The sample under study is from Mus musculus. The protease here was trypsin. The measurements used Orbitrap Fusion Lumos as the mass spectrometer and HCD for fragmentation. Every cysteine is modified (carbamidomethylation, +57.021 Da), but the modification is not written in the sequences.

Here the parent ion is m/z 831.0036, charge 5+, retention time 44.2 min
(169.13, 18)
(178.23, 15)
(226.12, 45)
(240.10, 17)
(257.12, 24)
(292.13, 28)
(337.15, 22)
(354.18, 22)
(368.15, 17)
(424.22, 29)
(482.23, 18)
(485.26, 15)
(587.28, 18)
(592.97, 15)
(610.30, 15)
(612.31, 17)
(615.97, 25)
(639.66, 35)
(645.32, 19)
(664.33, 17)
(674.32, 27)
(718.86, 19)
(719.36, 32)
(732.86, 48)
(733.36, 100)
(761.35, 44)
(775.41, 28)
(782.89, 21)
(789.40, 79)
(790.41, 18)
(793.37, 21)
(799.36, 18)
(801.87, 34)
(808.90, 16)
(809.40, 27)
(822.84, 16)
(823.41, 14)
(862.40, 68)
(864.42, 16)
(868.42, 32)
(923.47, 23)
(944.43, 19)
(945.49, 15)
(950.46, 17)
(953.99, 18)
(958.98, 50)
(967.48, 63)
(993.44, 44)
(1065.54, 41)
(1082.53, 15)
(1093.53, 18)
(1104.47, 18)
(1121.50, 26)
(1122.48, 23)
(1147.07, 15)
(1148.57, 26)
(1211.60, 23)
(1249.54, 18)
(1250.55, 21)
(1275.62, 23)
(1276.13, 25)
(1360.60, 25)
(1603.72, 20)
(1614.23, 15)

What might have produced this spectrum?
RPTEQQQPQPHHIPTSAPVYQQPQQQQMTSSYGGYK (near certain, 99%)

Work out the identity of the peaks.
y4 424.22, y5 587.28, y6 674.32, y7 761.35, y8 862.40, y9 993.44, y10 1121.50, y11 1249.54, y14²⁺ 801.87, b5 612.31, b7 868.42, b9 1093.53, b11²⁺ 664.33, b12²⁺ 732.86, b13²⁺ 789.40, b17²⁺ 967.48, b17³⁺ 645.32, b19²⁺ 1065.54, b20²⁺ 1147.07, y10-NH3 1104.47, y12-NH3 1360.60, b16-NH3²⁺ 923.47, b17-NH3²⁺ 958.98, int. QP 226.12, int. QQ 257.12, int. YQ 292.13, int. QQP 354.18, int. QQQP 482.23, int. PHHI 485.26, y11 13C 1250.55

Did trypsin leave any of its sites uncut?
Zero.